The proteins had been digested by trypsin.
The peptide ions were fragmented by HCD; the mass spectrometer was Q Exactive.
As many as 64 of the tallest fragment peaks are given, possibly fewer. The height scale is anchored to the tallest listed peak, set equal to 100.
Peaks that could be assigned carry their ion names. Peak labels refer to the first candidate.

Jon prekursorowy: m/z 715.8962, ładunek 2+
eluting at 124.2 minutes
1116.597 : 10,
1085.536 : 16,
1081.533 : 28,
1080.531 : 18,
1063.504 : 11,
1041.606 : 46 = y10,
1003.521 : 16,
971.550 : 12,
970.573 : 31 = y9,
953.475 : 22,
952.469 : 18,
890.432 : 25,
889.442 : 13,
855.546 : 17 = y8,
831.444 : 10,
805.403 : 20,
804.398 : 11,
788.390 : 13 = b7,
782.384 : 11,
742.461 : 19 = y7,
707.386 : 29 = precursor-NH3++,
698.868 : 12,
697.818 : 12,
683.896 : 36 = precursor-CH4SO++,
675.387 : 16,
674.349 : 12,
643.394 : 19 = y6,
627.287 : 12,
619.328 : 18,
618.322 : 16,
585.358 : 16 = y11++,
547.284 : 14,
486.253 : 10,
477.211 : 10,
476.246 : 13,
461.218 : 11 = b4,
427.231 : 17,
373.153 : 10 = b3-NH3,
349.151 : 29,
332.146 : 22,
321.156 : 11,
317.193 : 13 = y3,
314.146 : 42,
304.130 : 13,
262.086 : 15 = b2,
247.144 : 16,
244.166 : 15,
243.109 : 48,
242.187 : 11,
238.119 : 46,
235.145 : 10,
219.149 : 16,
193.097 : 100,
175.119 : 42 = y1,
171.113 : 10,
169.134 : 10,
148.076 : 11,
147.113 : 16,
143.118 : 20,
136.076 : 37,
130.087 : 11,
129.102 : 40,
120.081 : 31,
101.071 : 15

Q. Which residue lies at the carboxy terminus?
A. That is arginine (R).

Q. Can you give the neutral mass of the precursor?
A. The m/z less the proton mass (1.00728), all multiplied by 2, is 1429.778 Da.

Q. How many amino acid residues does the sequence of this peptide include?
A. Its length is 13 residues.

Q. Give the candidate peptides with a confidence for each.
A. M[Oxidation]NKADLVNLVAAR (almost certain)

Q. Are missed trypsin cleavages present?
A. Yes; the enzyme missed 1, after K3.